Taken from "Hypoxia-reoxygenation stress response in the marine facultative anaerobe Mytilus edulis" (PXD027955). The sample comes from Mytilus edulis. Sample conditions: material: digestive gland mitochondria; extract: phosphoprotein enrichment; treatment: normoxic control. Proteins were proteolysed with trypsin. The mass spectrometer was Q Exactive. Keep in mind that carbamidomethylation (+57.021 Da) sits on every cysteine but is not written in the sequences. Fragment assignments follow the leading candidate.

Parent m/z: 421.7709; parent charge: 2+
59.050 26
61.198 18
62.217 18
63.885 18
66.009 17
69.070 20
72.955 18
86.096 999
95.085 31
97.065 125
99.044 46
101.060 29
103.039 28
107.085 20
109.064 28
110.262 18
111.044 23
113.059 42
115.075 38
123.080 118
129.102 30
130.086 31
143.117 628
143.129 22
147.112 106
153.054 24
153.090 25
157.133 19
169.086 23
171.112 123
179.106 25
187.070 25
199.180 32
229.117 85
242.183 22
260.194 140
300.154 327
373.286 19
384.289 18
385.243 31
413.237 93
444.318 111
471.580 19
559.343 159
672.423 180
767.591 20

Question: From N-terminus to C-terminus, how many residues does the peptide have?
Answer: It contains 8 residues.

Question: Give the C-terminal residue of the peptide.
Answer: Lysine [K].

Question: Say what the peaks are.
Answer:
mz,ion
147.112,y_1
260.194,y_2
373.286,y_3
444.318,y_4
559.343,y_5
672.423,y_6
171.112,b_2
129.102,y_1-H2O
130.086,y_1-NH3
242.183,y_2-H2O
143.117,a_2
187.070,internal DA
229.117,internal ID
300.154,internal IDA
413.237,internal LIDA
86.096,L/I immonium

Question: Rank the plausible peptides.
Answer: GLIDALLK
Confidence in the match: 99%
Close rivals: none found